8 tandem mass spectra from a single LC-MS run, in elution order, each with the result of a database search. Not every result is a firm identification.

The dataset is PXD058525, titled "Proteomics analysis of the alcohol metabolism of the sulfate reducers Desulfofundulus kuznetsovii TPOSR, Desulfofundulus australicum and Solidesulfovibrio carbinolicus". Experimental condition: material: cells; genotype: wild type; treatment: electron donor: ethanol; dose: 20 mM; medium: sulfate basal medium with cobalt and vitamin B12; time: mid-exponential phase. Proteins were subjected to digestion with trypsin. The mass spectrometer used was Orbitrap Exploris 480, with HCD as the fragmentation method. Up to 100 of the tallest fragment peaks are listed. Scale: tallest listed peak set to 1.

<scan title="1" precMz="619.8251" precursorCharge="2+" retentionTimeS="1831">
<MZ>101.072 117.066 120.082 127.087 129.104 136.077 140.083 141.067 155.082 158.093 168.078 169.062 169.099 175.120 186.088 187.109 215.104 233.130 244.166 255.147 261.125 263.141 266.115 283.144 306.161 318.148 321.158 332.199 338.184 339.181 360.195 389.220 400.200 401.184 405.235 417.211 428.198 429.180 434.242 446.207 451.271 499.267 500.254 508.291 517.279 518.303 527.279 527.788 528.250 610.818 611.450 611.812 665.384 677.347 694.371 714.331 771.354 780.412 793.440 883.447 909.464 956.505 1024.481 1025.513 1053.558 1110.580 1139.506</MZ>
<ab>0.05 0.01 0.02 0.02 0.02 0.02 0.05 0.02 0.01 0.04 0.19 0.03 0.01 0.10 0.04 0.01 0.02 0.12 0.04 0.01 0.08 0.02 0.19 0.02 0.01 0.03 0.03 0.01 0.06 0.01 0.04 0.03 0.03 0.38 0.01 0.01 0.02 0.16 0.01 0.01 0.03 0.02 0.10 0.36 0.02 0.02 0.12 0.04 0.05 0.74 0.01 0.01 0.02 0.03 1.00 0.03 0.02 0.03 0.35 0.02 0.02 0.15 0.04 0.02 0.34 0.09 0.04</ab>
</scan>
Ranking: {"QGPYVWGIYR": "99%"}
Peak assignments: a1 (101.07), internal GP-CO (127.09), imm Y (136.08), internal GP (155.08), a2 (158.09), b2-H2O (168.08), b2-NH3 (169.06), y1 (175.12), b2 (186.09), internal PY-CO (233.13), a3 (255.15), internal PY (261.13), internal YV (263.14), b3-NH3 (266.12), b3 (283.14), internal GPY (318.15), y2-NH3 (321.16), y2 (338.18), internal PYV (360.20), b4-H2O (428.20), b4-NH3 (429.18), y3-NH3 (434.24), b4 (446.21), y3 (451.27), y4 (508.29), y8^2 (527.28), b5-NH3 (528.25), precursor-H2O^2 (610.82), y5-NH3 (677.35), y5 (694.37), b6-NH3 (714.33), b7-NH3 (771.35), y6 (793.44), b8-H2O (883.45), y7 (956.51), y8 (1053.56), y9 (1110.58)

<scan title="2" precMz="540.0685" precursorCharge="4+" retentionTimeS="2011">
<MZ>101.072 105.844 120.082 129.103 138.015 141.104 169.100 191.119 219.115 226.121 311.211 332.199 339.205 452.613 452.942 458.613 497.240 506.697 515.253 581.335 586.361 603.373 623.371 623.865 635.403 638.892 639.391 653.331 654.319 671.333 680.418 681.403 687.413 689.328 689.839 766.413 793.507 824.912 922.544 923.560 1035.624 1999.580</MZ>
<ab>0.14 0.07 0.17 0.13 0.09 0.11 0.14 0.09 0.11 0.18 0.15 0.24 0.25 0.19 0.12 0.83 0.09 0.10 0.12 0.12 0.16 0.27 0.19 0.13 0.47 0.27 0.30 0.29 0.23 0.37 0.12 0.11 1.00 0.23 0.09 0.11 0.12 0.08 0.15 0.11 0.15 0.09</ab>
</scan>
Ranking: {"QLSADVGIPAGLIELGKKYGK": "90%"}
Peak assignments: a1 (101.07), y1-H2O (129.10), internal PA-CO (141.10), internal PA (169.10), internal PAG (226.12), y6-NH3^2 (332.20), internal GIPA (339.21), y13^3 (458.61), b5-H2O (497.24), b5 (515.25), internal PAGLIE (581.34), y11^2 (603.37), y12^2 (638.89), y12^2 iso1 (639.39), b7-H2O (653.33), b7-NH3 (654.32), b7 (671.33), y6 (680.42), y13^2 (687.41), b8-H2O (766.41), y7 (793.51), y8 (922.54), y9 (1035.62)

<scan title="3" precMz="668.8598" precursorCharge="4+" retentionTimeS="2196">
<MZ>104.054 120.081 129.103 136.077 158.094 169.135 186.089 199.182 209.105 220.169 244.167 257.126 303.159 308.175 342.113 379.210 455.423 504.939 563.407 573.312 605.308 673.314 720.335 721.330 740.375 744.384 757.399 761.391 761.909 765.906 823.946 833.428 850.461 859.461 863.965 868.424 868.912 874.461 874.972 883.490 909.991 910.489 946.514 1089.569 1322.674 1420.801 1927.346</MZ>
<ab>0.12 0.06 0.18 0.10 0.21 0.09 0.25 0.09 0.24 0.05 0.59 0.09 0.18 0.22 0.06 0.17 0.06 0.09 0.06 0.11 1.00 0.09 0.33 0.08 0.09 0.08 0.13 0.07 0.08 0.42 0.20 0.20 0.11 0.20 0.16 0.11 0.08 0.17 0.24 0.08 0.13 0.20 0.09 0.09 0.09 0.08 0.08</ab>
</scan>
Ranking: {"AHVAMYLFRPSVTGPVLLDPEGFR": "90%"}
Peak assignments: imm M (104.05), imm F (120.08), imm Y (136.08), y1-NH3 (158.09), b2 (209.11), y5^2 (303.16), b3 (308.18), b4 (379.21), y5 (605.31), b6 (673.31), y6 (720.34), b14-NH3^2 (757.40), b14^2 (765.91), y7 (833.43), b16^2 (863.97), y8 (946.51), b9 (1089.57)

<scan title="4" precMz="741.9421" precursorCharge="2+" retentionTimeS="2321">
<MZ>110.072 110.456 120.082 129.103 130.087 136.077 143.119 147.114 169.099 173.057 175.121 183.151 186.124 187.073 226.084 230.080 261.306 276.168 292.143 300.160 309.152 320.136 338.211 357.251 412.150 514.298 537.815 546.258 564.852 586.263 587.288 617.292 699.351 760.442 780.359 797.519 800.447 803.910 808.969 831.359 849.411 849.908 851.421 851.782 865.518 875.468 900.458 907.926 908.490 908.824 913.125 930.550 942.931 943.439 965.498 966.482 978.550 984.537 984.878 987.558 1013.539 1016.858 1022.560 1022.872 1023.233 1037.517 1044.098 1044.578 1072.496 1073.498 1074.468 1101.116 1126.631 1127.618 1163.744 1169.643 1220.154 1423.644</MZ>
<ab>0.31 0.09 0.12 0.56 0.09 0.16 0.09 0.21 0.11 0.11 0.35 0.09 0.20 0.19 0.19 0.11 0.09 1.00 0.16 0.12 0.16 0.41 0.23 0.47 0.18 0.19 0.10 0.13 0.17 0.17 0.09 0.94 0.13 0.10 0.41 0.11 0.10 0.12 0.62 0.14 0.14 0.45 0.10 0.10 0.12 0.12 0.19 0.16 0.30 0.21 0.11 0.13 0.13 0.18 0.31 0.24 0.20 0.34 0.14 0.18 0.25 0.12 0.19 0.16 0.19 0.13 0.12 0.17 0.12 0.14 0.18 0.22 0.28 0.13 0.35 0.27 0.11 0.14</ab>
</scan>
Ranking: {"(pyro)-QAHPGLVVDLLPIK": "99%"}
Peak assignments: imm H (110.07), y1-H2O (129.10), y1-NH3 (130.09), y1 (147.11), a3 (292.14), b3 (320.14), y3 (357.25), b6 (587.29), y7 (797.52), b9 (900.46), b10 (1013.54), b11 (1126.63), y11 (1163.74)

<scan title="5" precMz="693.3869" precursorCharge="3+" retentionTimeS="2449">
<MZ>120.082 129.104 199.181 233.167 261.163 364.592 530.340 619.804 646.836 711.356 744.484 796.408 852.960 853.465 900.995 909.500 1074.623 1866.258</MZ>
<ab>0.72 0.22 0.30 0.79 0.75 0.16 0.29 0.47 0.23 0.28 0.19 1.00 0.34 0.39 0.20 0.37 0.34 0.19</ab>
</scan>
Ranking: {"FILIGLESMSQDTLNRLK": "90%"}
Peak assignments: imm F (120.08), y1-H2O (129.10), a2 (233.17), b2 (261.16), y4 (530.34), y11^2 (646.84), y12^2 (711.36), y6 (744.48), y14^2 (796.41), y15^2 (852.96), y15^2 iso1 (853.47), y16-NH3^2 (901.00), y16^2 (909.50)

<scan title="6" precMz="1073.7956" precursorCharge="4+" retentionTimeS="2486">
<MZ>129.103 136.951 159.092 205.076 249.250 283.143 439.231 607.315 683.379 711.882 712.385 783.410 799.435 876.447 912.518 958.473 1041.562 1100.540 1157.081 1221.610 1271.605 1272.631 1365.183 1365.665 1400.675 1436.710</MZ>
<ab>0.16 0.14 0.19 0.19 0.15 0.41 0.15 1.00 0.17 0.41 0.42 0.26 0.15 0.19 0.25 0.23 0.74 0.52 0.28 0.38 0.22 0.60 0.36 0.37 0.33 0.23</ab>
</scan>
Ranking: {"ALEKQTQLEPANVAAWTELGNLYFDTDQPEKAIPAYEK": "60%"}
Peak assignments: y1-H2O (129.10), imm W (159.09), internal PAN (283.14), y5 (607.32), b13^2 (711.88), b13^2 iso1 (712.39), b7 (799.44), b8 (912.52), b9 (1041.56), y22^2 (1271.61)

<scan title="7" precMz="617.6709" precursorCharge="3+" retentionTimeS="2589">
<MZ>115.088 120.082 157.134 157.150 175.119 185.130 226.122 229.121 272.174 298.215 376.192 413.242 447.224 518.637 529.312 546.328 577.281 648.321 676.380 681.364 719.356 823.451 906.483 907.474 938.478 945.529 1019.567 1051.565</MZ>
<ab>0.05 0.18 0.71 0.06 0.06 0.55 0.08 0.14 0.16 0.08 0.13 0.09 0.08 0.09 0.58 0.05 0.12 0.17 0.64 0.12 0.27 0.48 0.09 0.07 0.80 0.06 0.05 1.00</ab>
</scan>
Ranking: {"KEFYLPQLLAAAEAMR": "90%"}
Peak assignments: imm F (120.08), y1 (175.12), y5 (577.28), y6 (648.32), b5 (681.36), y7 (719.36), b7 (906.48), y9 (945.53), b8 (1019.57)
Probable second peptide in the scan: AILDFFGSLPR, 2+, precursor 618.35. Ions: b2 (185.13), y2 (272.17), b3 (298.22), b4 (413.24), y5 (529.31), y6 (676.38), y7 (823.45), y8 (938.48), y9 (1051.57)

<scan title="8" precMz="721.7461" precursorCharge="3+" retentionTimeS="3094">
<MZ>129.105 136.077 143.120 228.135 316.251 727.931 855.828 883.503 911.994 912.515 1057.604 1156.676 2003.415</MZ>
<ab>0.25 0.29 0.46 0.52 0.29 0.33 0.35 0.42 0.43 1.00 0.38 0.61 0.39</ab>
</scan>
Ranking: {"GLGLGPDVAQVVEADVVKALGR": "90%"}
Peak assignments: a2 (143.12), b3 (228.14), y14^2 (727.93), y17^2 (883.50), y18^2 (911.99), y10 (1057.60), y11 (1156.68)